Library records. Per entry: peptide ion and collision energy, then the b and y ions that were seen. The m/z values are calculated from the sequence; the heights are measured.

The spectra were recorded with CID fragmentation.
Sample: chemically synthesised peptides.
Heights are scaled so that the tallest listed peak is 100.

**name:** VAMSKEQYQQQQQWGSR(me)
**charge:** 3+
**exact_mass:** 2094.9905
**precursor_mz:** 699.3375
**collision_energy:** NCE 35
m/z,intensità,assegnazione
276.167,3.0,y2
302.153,2.0,b3
324.167,1.0,y5++
333.188,24.0,y3
388.196,5.0,y6++
389.185,2.0,b4
452.225,5.0,y7++
516.255,12.0,y8++
517.280,7.0,b5
519.267,44.0,y4
533.255,8.0,b9++
580.284,29.0,y9++
597.285,15.0,b10++
646.323,9.0,b6
647.326,28.0,y5
661.314,52.0,b11++
725.343,35.0,b12++
774.381,20.0,b7
775.385,33.0,y6
789.372,42.0,b13++
790.366,8.0,y12++
854.414,9.0,y13++
882.412,34.0,b14++
897.930,51.0,y14++
903.443,17.0,y7
910.923,8.0,b15++
937.445,23.0,b8
954.439,4.0,b16++
963.450,100.0,y15++
998.968,16.0,y16++
1031.502,12.0,y8
1065.503,17.0,b9
1159.560,2.0,y9
1193.562,8.0,b10
1321.620,3.0,b11
1322.624,4.0,y10
1449.679,1.0,b12
1450.682,1.0,y11

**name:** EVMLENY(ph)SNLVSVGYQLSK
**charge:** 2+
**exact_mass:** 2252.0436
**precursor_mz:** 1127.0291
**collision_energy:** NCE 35
m/z,intensità,assegnazione
347.229,1.0,y3
360.159,2.0,b3
475.287,2.0,y4
602.285,2.0,b5
638.351,4.0,y5
647.854,2.0,y12++
695.372,51.0,y6
716.328,2.0,b6
769.369,2.0,y13++
794.441,12.0,y7
826.390,2.0,y14++
881.473,100.0,y8
890.911,5.0,y15++
947.453,9.0,y16++
959.358,7.0,b7
980.541,31.0,y9
1012.974,12.0,y17++
1046.390,7.0,b8
1062.508,9.0,y18++
1093.625,19.0,y10
1160.433,4.0,b9
1207.668,8.0,y11
1273.517,18.0,b10
1294.700,11.0,y12
1372.585,40.0,b11
1459.617,4.0,b12
1537.730,6.0,y13
1558.686,10.0,b13
1615.707,2.0,b14
1651.773,10.0,y14
1778.771,3.0,b15
1780.815,2.0,y15
1893.899,3.0,y16
1906.829,2.0,b16

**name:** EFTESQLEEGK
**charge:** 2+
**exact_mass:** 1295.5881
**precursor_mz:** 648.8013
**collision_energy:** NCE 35
m/z,intensità,assegnazione
204.134,13.0,y2
277.118,7.0,b2
333.177,32.0,y3
378.166,2.0,b3
460.222,4.0,y8++
462.219,53.0,y4
507.209,6.0,b4
510.746,29.0,y9++
575.304,53.0,y5
584.280,6.0,y10++
594.241,4.0,b5
703.362,26.0,y6
722.299,5.0,b6
790.394,100.0,y7
835.383,8.0,b7
919.437,26.0,y8
964.426,10.0,b8
1020.484,40.0,y9
1093.468,9.0,b9
1150.490,3.0,b10

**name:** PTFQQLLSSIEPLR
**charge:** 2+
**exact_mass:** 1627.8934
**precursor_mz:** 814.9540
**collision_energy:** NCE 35
m/z,intensità,assegnazione
288.203,4.0,y2
346.176,1.0,b3
385.256,57.0,y3
457.769,8.0,y8++
474.235,19.0,b4
514.298,42.0,y4
578.340,2.0,y10++
602.293,18.0,b5
627.382,25.0,y5
642.370,5.0,y11++
714.414,55.0,y6
715.377,47.0,b6
766.428,5.0,y13++
801.446,100.0,y7
828.461,15.0,b7
914.531,81.0,y8
915.493,39.0,b8
1002.525,7.0,b9
1027.615,50.0,y9
1115.609,6.0,b10
1155.673,37.0,y10
1244.652,34.0,b11
1283.732,19.0,y11
1341.705,3.0,b12
1430.800,13.0,y12
1454.789,8.0,b13
1531.848,2.0,y13

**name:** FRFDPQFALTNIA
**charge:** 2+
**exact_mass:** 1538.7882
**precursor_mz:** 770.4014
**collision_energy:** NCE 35
m/z,intensità,assegnazione
418.230,3.0,y4
531.314,2.0,y5
561.790,1.0,b9++
566.272,7.0,b4
602.351,2.0,y6
612.314,3.0,b10++
669.336,19.0,b11++
725.878,100.0,b12++
749.419,4.0,y7
791.383,3.0,b6
938.452,5.0,b7
974.531,4.0,y9
1009.489,6.0,b8
1122.573,9.0,b9
1223.621,4.0,b10
1337.664,2.0,b11

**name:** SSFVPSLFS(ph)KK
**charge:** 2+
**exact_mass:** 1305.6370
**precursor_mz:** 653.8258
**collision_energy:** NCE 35
m/z,intensità,assegnazione
322.140,6.0,b3
395.199,2.0,y6++
421.208,5.0,b4
443.725,4.0,y7++
493.260,2.0,y8++
518.261,5.0,b5
566.794,4.0,y9++
605.293,100.0,b6
610.310,2.0,y10++
789.391,5.0,y6
886.443,22.0,y7
985.512,1.0,y8

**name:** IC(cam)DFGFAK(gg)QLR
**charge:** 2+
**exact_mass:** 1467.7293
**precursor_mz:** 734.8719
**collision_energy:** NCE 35
m/z,intensità,assegnazione
274.122,16.0,b2
288.203,11.0,y2
389.149,38.0,b3
416.262,53.0,y3
438.756,3.0,y6++
467.267,5.0,y7++
527.245,2.0,b8++
536.217,15.0,b4
540.801,9.0,y8++
591.274,2.0,b9++
593.239,9.0,b5
598.315,20.0,y9++
658.399,57.0,y4
678.330,100.0,y10++
729.437,46.0,y5
740.307,3.0,b6
811.344,12.0,b7
876.505,40.0,y6
933.526,99.0,y7
1053.482,24.0,b8
1080.595,46.0,y8
1181.541,9.0,b9
1195.622,75.0,y9
1294.625,17.0,b10
1355.652,3.0,y10

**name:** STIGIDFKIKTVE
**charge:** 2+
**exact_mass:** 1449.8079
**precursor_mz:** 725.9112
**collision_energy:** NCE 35
m/z,intensità,assegnazione
247.129,8.0,y2
302.171,5.0,b3
348.177,5.0,y3
359.193,20.0,b4
432.763,5.0,y7++
472.277,14.0,b5
476.271,28.0,y4
488.279,37.0,b9++
490.277,11.0,y8++
546.819,9.0,y9++
552.327,12.0,b10++
575.329,61.0,y10++
587.304,29.0,b6
589.356,32.0,y5
602.850,64.0,b11++
631.871,94.0,y11++
652.385,74.0,b12++
682.395,17.0,y12++
717.451,47.0,y6
734.372,8.0,b7
862.467,14.0,b8
864.519,68.0,y7
975.551,51.0,b9
979.546,100.0,y8
1092.630,15.0,y9
1103.646,56.0,b10
1149.651,42.0,y10
1204.694,18.0,b11
1262.735,5.0,y11
1303.762,3.0,b12

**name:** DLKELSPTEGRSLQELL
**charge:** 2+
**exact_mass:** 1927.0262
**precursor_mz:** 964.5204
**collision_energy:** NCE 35
m/z,intensità,assegnazione
357.213,1.0,b3
458.267,6.0,y8++
486.256,11.0,b4
502.287,1.0,y4
573.312,2.0,y10++
599.340,15.0,b5
615.371,1.0,y5
686.372,17.0,b6
702.403,2.0,y6
713.880,3.0,b13++
721.896,1.0,y13++
777.910,12.0,b14++
783.425,2.0,b7
786.417,4.0,y14++
842.431,35.0,b15++
850.465,30.0,y15++
858.504,5.0,y7
884.472,4.0,b8
898.973,96.0,b16++
907.007,100.0,y16++
915.526,28.0,y8
1013.515,7.0,b9
1044.568,6.0,y9
1070.536,2.0,b10
1145.616,4.0,y10
1226.638,7.0,b11
1242.669,92.0,y11
1313.670,2.0,b12
1329.701,58.0,y12
1426.754,10.0,b13
1442.785,24.0,y13
1554.812,4.0,b14
1571.828,17.0,y14

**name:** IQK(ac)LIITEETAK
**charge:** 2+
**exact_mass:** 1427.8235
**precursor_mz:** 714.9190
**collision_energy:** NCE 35
m/z,intensità,assegnazione
242.150,13.0,b2
319.198,4.0,y3
412.255,59.0,b3
426.781,5.0,b7++
448.240,9.0,y4
525.340,40.0,b4
577.283,19.0,y5
594.348,16.0,y10++
638.424,39.0,b5
641.866,1.0,b11++
658.377,19.0,y11++
678.330,58.0,y6
751.508,27.0,b6
791.415,90.0,y7
852.555,5.0,b7
904.499,88.0,y8
981.598,6.0,b8
1017.583,83.0,y9
1110.641,2.0,b9
1187.688,100.0,y10
1211.688,3.0,b10
1282.725,2.0,b11

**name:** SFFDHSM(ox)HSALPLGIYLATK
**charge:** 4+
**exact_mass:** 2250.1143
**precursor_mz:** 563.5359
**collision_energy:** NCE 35
m/z,intensità,assegnazione
248.160,3.6,y2
298.176,12.5,y5++
319.198,12.5,y3
354.718,16.1,y6++
383.229,19.6,y7++
432.282,26.8,y4
458.536,51.8,b12+++
488.297,7.1,y9++
496.231,8.9,b13+++
515.238,37.5,b14+++
544.839,5.4,y10++
546.714,7.1,b9++
552.933,10.7,b15+++
595.345,100.0,y5
607.287,8.9,b16+++
638.774,48.2,b11++
668.661,10.7,b18+++
673.012,5.4,y18+++
687.301,16.1,b12++
702.344,8.9,b19+++
708.429,10.7,y6
743.843,57.1,b13++
765.451,46.4,y7
772.354,94.6,b14++
828.896,62.5,b15++
910.427,16.1,b16++

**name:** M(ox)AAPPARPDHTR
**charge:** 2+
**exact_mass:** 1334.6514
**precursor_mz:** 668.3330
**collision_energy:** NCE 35
m/z,intensità,assegnazione
219.080,2.0,b2
276.167,1.0,y2
290.117,2.0,b3
413.226,100.0,y3
523.778,12.0,y9++
559.297,4.0,y10++
581.277,1.0,b11++
594.815,1.0,y11++
625.305,5.0,y5
711.361,2.0,b7
923.440,73.0,b9
1046.549,3.0,y9
1060.499,1.0,b10
1161.547,4.0,b11

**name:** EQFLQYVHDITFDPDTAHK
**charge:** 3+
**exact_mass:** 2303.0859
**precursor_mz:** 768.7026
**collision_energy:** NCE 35
m/z,intensità,assegnazione
258.108,3.0,b2
284.172,3.0,y2
334.672,29.0,y6++
355.209,4.0,y3
392.185,6.0,y7++
405.177,4.0,b3
456.257,17.0,y4
465.719,9.0,y8++
516.243,15.0,y9++
518.261,2.0,b4
571.283,5.0,y5
572.785,5.0,y10++
580.772,6.0,b9++
630.299,2.0,y11++
637.314,6.0,b10++
646.320,7.0,b5
668.336,100.0,y6
687.838,18.0,b11++
698.828,24.0,y12++
748.362,25.0,y13++
783.363,32.0,y7
809.383,8.0,b6
818.886,18.0,b13++
829.894,55.0,y14++
893.923,53.0,y15++
908.451,6.0,b7
924.926,5.0,b15++
930.432,48.0,y8
950.465,35.0,y16++
975.449,2.0,b16++
1010.968,3.0,b17++
1024.000,79.0,y17++
1031.479,50.0,y9
1045.510,3.0,b8
1079.497,12.0,b18++
1144.563,2.0,y10
1160.537,3.0,b9
1259.590,2.0,y11
1273.621,7.0,b10
1374.669,4.0,b11
1636.764,3.0,b13

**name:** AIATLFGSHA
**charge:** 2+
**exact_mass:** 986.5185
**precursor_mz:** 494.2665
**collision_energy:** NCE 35
m/z,intensità,assegnazione
185.128,24.0,b2
227.114,5.0,y2
256.166,10.0,b3
314.146,6.0,y3
357.213,15.0,b4
366.687,5.0,y7++
371.167,42.0,y4
402.206,10.0,y8++
449.743,66.0,b9++
458.748,4.0,y9++
470.297,46.0,b5
518.236,100.0,y5
617.366,26.0,b6
631.320,27.0,y6
674.387,5.0,b7
732.367,34.0,y7
761.419,4.0,b8
803.405,97.0,y8
898.478,2.0,b9